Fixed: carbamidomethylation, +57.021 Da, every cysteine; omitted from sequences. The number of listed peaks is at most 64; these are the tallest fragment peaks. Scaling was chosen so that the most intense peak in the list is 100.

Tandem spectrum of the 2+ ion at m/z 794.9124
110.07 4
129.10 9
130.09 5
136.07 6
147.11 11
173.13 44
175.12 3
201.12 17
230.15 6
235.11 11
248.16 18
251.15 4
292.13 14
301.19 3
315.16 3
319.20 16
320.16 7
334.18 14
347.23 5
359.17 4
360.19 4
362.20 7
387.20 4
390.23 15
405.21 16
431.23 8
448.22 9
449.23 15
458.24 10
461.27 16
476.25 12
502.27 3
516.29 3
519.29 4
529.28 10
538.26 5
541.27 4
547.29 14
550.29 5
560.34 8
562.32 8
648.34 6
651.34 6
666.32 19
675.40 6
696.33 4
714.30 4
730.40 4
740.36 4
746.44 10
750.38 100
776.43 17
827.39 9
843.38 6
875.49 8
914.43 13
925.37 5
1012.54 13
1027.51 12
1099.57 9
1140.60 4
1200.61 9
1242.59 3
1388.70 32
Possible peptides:
- TVSTTSHEAILSNTK [0.99]
PTMs: none
Formula: C66H113N19O26
Calculated mass: 1587.8104 Da
Explained intensity: 43%
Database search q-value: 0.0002
Measured neutral mass: 1587.810 Da
Order not fixed by the main ion series: T1-V2
Peak labels: 110.07 = Imm-H, 129.10 = y1-H2O, 130.09 = y1-NH3, 147.11 = y1, 173.13 = a2, 201.12 = b2, 230.15 = y2-H2O, 248.16 = y2, 315.16 = internal LSN, 362.20 = y3, 431.23 = y4-H2O, 449.23 = y4, 550.29 = y10^2, 562.32 = y5, 651.34 = y12^2, 675.40 = y6, 696.33 = b7-H2O, 746.44 = y7, 843.38 = b8, 875.49 = y8, 914.43 = b9, 1012.54 = y9, 1027.51 = b10, 1099.57 = y10, 1140.60 = b11, 1200.61 = y11, 1388.70 = y13

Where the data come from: Digestion was done with trypsin. The instrument was Orbitrap Fusion Lumos.